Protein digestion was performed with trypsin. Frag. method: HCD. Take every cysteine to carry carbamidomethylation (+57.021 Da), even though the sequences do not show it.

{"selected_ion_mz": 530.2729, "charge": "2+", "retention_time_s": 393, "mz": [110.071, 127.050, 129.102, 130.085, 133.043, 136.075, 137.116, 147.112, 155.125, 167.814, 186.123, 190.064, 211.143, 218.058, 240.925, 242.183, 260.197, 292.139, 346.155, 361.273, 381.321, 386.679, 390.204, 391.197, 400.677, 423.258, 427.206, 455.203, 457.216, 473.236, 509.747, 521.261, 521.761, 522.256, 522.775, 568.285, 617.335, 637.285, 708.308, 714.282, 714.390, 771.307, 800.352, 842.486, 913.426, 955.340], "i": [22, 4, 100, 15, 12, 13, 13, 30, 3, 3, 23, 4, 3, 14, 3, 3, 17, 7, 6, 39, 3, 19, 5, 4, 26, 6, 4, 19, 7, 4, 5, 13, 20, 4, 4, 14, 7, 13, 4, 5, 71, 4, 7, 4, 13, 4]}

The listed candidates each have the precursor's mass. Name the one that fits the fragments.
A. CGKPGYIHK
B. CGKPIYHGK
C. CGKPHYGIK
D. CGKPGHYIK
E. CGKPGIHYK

The answer is CGKPGHYIK, option D. Ion types: b and y; matched: 8 for A, 8 for B, 11 for C, 13 for D and 8 for E.

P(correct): 0.99
Fragment matches: y1-H2O = 129.102; y6 = 714.390; y1 = 147.112; b7²⁺ = 400.677; GK internal = 186.123; immonium H = 110.071; p-NH3²⁺ = 521.761; PGHY internal = 455.203; y2 = 260.197; y1-NH3 = 130.085; b2 = 218.058; PGHYI internal = 568.285; p-H2O²⁺ = 521.261; immonium Y = 136.075; b6 = 637.285; b8 = 913.426; a1 = 133.043; b7 = 800.352; b8²⁺ = 457.216; PGH internal = 292.139; y5 = 617.335; y3 = 423.258; b3 = 346.155; a2 = 190.064; y7 = 842.486